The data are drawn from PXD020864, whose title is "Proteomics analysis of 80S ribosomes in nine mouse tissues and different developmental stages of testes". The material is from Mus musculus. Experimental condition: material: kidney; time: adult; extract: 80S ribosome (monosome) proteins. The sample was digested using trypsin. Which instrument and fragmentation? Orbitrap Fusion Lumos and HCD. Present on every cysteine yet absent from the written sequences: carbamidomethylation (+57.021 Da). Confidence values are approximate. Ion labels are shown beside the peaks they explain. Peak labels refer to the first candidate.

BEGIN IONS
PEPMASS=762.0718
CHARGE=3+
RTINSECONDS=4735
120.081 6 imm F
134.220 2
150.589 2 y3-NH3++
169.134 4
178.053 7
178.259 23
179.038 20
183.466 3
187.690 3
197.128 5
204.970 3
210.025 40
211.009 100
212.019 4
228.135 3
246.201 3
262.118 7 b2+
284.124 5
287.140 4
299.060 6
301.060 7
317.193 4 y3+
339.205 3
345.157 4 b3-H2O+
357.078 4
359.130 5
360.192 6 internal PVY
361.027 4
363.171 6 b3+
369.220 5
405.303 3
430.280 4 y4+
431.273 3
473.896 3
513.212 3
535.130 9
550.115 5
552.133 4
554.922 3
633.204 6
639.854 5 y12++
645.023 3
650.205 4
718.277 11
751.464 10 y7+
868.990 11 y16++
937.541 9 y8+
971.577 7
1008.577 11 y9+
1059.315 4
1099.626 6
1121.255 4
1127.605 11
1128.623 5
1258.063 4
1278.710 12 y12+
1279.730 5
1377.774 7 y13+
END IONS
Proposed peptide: FNTANPVYVGNVAWAHILAAR
Match confidence: 0.99
Modified residues: none
Calculated mass: 2283.1913 Da
Error: +1.0 ppm
Share of listed intensity explained: 22%
Backbone bonds with an ion: 10 of 20
Protein match: 3 beta-hydroxysteroid dehydrogenase/Delta 5-->4-isomerase type 2 (Hsd3b2, P26149)
Observed mass: 2283.194 Da
Stretches of unproven order: F1-N2, A4-N5, P6-Y8, G10-V12, A15-I17, A19-R21